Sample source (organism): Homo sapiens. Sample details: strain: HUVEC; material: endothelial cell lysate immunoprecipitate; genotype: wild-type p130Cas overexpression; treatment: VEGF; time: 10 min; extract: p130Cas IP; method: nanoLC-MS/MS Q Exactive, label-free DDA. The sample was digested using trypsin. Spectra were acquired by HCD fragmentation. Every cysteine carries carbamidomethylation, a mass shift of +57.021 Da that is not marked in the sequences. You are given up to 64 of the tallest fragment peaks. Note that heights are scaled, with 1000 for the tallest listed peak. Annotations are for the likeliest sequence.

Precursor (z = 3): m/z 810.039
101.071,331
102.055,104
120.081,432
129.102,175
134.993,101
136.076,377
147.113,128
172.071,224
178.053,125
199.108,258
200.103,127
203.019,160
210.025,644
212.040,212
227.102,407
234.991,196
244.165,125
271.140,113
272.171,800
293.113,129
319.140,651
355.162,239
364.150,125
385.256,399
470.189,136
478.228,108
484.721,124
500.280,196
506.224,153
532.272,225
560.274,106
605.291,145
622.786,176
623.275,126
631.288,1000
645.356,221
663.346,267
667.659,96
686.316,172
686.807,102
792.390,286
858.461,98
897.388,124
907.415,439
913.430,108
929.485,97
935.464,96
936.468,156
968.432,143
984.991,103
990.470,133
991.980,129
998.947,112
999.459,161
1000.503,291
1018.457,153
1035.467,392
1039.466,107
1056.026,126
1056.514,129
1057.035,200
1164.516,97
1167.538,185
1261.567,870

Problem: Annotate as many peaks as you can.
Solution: y10++ at 631.288; y10 at 1261.567; y2 at 272.171; y7 at 907.415; int(PE) at 227.102; y3 at 385.256; y8 at 1035.467; immonium Y at 136.076; immonium Q at 101.071; y6 at 792.390; y5 at 663.346; int(PE-CO) at 199.108; int(QPE) at 355.162; y4 at 500.280; b11 at 1167.538; a2 at 129.102; y11-H2O++ at 686.316; b5 at 506.224; y8-NH3 at 1018.457; b6 at 605.291; b9 at 968.432; int(PEQD) at 470.189; int(YE) at 293.113; int(AQ) at 200.103; int(YEA) at 364.150; b8 at 897.388; int(AAQ) at 271.140; a5 at 478.228; b10 at 1039.466; immonium E at 102.055; y11-NH3++ at 686.807; y9 at 1164.516

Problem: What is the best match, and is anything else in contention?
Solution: VGQ[Deamidated]GYVYEAAQPEQDEYDIPR
Match confidence: confident